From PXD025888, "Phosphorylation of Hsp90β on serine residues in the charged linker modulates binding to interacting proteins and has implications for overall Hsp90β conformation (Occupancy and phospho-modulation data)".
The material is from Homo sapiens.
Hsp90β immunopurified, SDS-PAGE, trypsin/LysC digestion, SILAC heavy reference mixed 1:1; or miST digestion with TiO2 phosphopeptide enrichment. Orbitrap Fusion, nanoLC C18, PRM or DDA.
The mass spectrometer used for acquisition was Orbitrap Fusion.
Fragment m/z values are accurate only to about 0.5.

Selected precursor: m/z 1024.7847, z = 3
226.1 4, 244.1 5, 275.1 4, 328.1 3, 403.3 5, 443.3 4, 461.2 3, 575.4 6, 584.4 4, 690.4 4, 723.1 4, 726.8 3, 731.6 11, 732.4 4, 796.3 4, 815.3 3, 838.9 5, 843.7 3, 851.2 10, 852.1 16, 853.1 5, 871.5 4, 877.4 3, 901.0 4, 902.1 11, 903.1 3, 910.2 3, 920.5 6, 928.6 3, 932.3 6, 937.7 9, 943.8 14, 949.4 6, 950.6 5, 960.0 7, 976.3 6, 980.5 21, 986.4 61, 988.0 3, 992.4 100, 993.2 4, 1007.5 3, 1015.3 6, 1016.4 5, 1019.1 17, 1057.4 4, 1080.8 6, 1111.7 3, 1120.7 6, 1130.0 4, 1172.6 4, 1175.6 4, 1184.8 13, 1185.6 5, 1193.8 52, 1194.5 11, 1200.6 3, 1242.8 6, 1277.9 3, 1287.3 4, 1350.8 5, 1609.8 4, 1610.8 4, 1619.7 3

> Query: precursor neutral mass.
It is 3071.332 Da, since (m/z − 1.00728) × 3 gives that value.

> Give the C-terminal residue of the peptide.
Lysine [K].

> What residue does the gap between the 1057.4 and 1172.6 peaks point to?
Taking the difference yields 115.2, in agreement with aspartate (D), residue mass 115.0.

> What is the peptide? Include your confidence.
- ESEDKPEIEDVGS[Phospho]DEEEEKKDGDKKK | 0.99

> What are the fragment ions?
992.4 → precursor-H3PO4³⁺
1019.1 → precursor-H2O³⁺
943.8 → b25-H3PO4³⁺
731.6 → y12²⁺
1194.5 → y20²⁺
902.1 → y16-H3PO4²⁺
575.4 → y5
1242.8 → y21²⁺
403.3 → y3
950.6 → b17-H3PO4²⁺
1350.8 → b24-H3PO4²⁺
275.1 → y2
690.4 → y6
1057.4 → b9
1172.6 → b10
815.3 → b7
328.1 → b3-H2O
1200.6 → b21-H3PO4²⁺
461.2 → b4

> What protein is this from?
Heat shock protein HSP 90-alpha (HSP90AA1, P07900), residues 251 to 276.

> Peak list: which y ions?
y2, y3, y5, y6, y12, y20 and y21.